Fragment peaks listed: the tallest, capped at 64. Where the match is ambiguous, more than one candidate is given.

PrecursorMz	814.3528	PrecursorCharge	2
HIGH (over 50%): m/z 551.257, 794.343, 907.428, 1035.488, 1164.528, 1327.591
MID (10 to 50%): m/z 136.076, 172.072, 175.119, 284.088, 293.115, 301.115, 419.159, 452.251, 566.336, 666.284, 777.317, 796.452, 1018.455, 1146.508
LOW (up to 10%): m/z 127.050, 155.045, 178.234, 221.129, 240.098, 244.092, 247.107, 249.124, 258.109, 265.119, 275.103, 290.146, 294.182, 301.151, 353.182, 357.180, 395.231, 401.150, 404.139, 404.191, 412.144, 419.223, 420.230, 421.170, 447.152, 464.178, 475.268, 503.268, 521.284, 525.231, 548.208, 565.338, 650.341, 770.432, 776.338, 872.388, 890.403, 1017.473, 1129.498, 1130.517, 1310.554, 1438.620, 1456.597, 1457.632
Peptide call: GNEYEQLQDFNDR
Match confidence: 99%
Alternative assignments: n/a
Calculated mass: 1626.6910 Da
Explained intensity: 81%
Bond coverage: 11 of 12
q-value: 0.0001
Protein: Dedicator of cytokinesis protein 1 isoform X1 (LOC113495489, A0A7E5VP45)
Taxon: Trichoplusia ni
Neutral mass: 1626.691 Da
Identified fragments:
136.08 → Imm-Y
155.05 → b2-NH3
172.07 → b2
175.12 → y1
240.10 → int. EQ-H2O
244.09 → int. NE
258.11 → int. EQ
265.12 → int. EY-CO
275.10 → int. EY-H2O
284.09 → b3-NH3
290.15 → y2
293.12 → int. EY
301.12 → b3
357.18 → int. LQD
404.19 → y3
421.17 → int. YEQ
447.15 → b4-NH3
464.18 → b4
551.26 → y4
666.28 → y5
776.34 → y6-H2O
777.32 → y6-NH3
794.34 → y6
890.40 → y7-NH3
907.43 → y7
1017.47 → y8-H2O
1018.46 → y8-NH3
1035.49 → y8
1146.51 → y9-H2O
1164.53 → y9
1327.59 → y10
1438.62 → y11-H2O

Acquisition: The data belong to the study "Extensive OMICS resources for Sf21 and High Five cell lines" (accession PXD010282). Organisms in this study: Spodoptera frugiperda and Trichoplusia ni. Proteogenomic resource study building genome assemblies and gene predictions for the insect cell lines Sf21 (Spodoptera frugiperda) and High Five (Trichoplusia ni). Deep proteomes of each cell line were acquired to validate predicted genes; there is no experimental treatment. For digestion, trypsin was used. Fragment m/z values are singly charged equivalents where a charge could be assigned, and as recorded otherwise.